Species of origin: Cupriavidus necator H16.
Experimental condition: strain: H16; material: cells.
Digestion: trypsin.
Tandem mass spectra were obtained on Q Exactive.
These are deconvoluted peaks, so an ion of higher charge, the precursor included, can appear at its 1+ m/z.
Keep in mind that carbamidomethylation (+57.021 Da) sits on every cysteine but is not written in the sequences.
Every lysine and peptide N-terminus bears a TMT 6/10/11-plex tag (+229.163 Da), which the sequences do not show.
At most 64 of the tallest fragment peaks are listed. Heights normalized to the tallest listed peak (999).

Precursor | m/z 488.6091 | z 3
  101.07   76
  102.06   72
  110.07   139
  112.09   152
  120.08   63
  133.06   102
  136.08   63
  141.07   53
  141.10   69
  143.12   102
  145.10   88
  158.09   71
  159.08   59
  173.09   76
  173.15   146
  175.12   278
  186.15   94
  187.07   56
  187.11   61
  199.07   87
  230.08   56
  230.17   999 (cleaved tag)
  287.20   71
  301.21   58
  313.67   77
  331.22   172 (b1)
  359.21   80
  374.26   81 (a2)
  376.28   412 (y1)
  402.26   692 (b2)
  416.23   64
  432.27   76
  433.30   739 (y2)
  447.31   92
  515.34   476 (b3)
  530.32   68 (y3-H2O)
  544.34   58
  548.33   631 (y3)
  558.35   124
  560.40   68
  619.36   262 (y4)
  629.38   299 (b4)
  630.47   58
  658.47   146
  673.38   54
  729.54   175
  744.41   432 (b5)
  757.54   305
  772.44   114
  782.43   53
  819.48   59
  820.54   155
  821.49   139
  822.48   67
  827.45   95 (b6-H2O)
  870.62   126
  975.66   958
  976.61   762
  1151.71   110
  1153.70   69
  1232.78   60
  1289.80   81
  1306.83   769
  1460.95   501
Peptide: TALNDTADGK
Estimated confidence: 99%
Elemental formula: C56[13C]8H108N14[15N]2O22; Explained intensity: 42%; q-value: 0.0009; Protein match: Surface antigen domain-containing protein (H16_B1227, Q0K1V7); Residues: 67-76; Species: Cupriavidus necator; Precursor neutral mass: 1462.805 Da